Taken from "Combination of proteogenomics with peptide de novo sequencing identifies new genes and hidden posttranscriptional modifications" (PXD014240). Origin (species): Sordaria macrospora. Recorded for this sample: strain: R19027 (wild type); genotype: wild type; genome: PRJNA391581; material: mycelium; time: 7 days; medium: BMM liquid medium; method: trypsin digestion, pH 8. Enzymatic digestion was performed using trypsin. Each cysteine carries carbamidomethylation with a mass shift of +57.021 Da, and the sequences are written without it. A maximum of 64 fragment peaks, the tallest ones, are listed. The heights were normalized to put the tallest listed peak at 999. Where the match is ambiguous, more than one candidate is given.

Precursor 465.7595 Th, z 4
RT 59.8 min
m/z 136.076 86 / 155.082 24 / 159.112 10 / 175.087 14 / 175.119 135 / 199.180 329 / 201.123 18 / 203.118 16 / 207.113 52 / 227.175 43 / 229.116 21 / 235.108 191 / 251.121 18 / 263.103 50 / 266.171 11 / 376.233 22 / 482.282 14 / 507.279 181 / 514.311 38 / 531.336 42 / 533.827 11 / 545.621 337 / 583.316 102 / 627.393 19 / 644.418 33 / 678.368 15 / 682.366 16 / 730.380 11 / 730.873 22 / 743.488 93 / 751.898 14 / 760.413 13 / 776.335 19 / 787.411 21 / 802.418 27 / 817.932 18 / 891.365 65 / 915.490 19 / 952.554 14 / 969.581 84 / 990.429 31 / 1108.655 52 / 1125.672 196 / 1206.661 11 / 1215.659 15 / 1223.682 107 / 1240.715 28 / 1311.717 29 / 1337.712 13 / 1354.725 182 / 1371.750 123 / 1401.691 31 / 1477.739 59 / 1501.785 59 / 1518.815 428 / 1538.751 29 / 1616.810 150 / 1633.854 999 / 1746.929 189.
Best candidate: LIDFMDRPEVLSLRR
How sure: 99%
Other contenders: nothing close
Modified residues: none
Theoretical neutral mass: 1859.0087 Da
Precursor error: +0.1 ppm
Matched intensity: 73%
Residues the ladder does not order: P8-E9, S12-R14
Marked peaks: 175.119 = y1 | 199.180 = a2 | 201.123 = int LS | 227.175 = b2 | 229.116 = int ID | 235.108 = int DF-CO | 263.103 = int DF | 266.171 = y4++ | 514.311 = y4-NH3 | 531.336 = y4 | 627.393 = y5-NH3 | 644.418 = y5 | 743.488 = y6 | 952.554 = y8-NH3 | 969.581 = y8 | 1108.655 = y9-NH3 | 1125.672 = y9 | 1223.682 = y10-NH3 | 1240.715 = y10 | 1354.725 = y11-NH3 | 1371.750 = y11 | 1501.785 = y12-NH3 | 1518.815 = y12 | 1616.810 = y13-NH3 | 1633.854 = y13 | 1746.929 = y14